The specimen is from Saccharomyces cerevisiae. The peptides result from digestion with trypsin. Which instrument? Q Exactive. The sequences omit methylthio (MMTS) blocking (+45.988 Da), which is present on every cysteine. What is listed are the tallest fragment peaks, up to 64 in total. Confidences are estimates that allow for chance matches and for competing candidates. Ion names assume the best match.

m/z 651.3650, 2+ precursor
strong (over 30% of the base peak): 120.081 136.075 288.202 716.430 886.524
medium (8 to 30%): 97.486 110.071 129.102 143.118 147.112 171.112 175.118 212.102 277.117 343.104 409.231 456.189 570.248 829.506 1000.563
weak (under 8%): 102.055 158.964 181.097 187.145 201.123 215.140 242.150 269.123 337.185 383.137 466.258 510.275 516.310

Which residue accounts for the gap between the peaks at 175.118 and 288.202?
Delta = 113.084; match: leucine or isoleucine (L/I) (residue mass 113.084).

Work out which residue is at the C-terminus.
Arginine (R).

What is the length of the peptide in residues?
Length: 12 residues.

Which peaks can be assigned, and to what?
120.081 Imm-F
288.202 y2
716.430 y6
886.524 y8
175.118 y1
1000.563 y9
143.118 int(GI-CO)
212.102 int(PN)
829.506 y7
456.189 b5-NH3
171.112 int(GI)
516.310 y4
201.123 int(IS)
269.123 int(GPN)

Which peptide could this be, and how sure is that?
* FGPNGISLLDLR (firm)

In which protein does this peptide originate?
Protein DSE1 (DSE1, P40077), residues 280 to 291.

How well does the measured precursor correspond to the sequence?
Error in ppm: +1.2 (calculated m/z 651.3642).

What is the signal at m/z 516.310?
You are looking at y4 at m/z 516.310, which corresponds to the last 4 residues (LDLR), charge 1+.